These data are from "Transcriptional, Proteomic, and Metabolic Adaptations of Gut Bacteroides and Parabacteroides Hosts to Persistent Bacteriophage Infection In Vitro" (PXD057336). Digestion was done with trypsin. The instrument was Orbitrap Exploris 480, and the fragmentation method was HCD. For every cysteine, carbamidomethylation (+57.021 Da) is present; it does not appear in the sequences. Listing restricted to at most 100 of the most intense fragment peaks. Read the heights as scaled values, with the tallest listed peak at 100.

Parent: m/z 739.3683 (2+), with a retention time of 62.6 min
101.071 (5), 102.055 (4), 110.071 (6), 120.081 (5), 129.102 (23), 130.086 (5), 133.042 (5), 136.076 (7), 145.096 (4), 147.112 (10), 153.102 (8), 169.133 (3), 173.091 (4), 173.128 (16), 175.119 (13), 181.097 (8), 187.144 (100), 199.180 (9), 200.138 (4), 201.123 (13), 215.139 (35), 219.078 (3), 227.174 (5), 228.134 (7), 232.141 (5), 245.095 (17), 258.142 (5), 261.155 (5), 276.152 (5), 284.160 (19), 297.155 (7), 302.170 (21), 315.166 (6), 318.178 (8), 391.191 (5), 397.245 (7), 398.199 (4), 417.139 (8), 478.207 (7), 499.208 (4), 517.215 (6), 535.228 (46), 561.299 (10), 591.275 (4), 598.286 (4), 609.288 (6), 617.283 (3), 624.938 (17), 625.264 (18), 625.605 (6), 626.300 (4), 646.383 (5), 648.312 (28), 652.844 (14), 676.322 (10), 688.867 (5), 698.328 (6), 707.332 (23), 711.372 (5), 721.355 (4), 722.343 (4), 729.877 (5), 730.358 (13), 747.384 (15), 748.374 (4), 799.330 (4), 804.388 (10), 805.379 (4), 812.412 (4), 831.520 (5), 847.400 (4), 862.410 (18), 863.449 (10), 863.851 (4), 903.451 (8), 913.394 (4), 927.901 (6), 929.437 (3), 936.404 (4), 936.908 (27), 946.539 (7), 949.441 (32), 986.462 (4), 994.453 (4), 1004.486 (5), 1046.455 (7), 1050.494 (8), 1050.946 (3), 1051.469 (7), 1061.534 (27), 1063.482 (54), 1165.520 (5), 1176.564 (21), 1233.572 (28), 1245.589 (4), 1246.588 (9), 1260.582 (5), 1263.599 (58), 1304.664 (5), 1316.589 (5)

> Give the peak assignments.
y1 +K at 147.112, y3 +GG at 261.155, y4 +G at 318.178, y5 +C at 478.207, y6 +G at 535.228, y7 +I at 648.312, y8 +V at 747.384, y9 +D at 862.410, y10 +S at 949.441, y11 +N at 1063.482, y12 +L at 1176.564, y13 +S at 1263.599, b2 +TI at 215.139, b3 +S at 302.170, y1-H2O at 129.102, y1-NH3 at 130.086, y11-NH3 at 1046.455, y13-H2O at 1245.589, b3-H2O at 284.160, b4-H2O at 397.245, b8-H2O at 812.412, a2 at 187.144, p-H2O++ at 730.358, internal IS-CO at 173.128, internal LN-CO at 200.138, internal IS at 201.123, internal LN at 228.134, internal SLN-H2O at 297.155, internal SLN at 315.166, immonium C(cam) at 133.042

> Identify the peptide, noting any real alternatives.
TISLNSDVIGCGGGK [99%]